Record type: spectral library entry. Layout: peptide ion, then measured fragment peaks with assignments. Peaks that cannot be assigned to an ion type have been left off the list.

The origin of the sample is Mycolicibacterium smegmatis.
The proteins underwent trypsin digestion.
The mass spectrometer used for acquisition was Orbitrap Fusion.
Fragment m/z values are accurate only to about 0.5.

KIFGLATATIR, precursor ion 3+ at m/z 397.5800
120.2,0.18[F immonium]  158.1,0.26[y1-NH3]  175.2,0.85[y1]  214.2,0.10[a2]  242.2,0.09[b2]  271.2,0.27[y2-NH3 or b5-H2O++]
288.2,0.36[y2]  371.2,0.12[b3-H2O or y3-H2O]  372.2,0.18[b3-NH3 or y3-NH3]  389.3,1.00[y3 or b3]  418.3,0.19[a4]  442.3,0.16[y4-H2O]
446.2,0.21[b4]  460.3,0.78[y4]  461.2,0.22[y4 13C]  559.4,0.29[b5]  561.3,0.60[y5]  562.4,0.21[y5 13C]
630.5,0.10[b6]  632.4,0.21[y6]  784.5,0.22[b8-H2O or y8-H2O]  931.7,0.07[y9-H2O]
Confidence: almost certain

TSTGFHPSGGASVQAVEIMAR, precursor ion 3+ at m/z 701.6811
171.2,0.23[b2-H2O]  175.2,0.49[y1]  228.2,0.14[y2-H2O]  246.1,0.21[y2]  272.3,0.15[b3-H2O]  360.2,0.17[y3-NH3]
377.2,0.32[y3]  490.3,0.52[y4]  491.3,0.17[y4 13C]  544.3,0.19[b12++]  619.4,0.67[y5]  620.2,0.23[y5 13C]
718.5,0.78[y6]  719.5,0.25[y6 13C]  789.5,1.00[y7]  790.5,0.38[y7 13C]  900.5,0.22[y8-NH3]  917.6,0.57[y8]
918.5,0.35[y8 13C]  1000.5,0.16[b11]  1069.6,0.30[b12-H2O]  1087.5,0.32[b12]  1088.4,0.15[b12 13C]
Confidence: almost certain

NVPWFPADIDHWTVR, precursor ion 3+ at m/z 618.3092
120.2,0.17[F immonium]  159.1,0.21[W immonium]  175.1,0.24[y1]  186.2,0.81[a2]  214.1,0.08[b2]  256.1,0.54[y2-H2O]
349.8,0.15[y5++]  375.2,0.12[y3]  521.3,0.17[y8++ or b9++]  557.0,0.16[y9++]  561.3,0.20[y4]  605.5,1.00[y10++]
626.4,0.10[b5-H2O]  679.0,0.41[y11++]  698.4,0.36[y5]  699.4,0.12[y5 13C]  813.4,0.15[y6]  814.5,0.08[y6 13C]
926.5,0.14[y7]  1041.5,0.15[y8]  1112.6,0.18[y9]  1209.7,0.52[y10]  1210.6,0.29[y10 13C]
Confidence: almost certain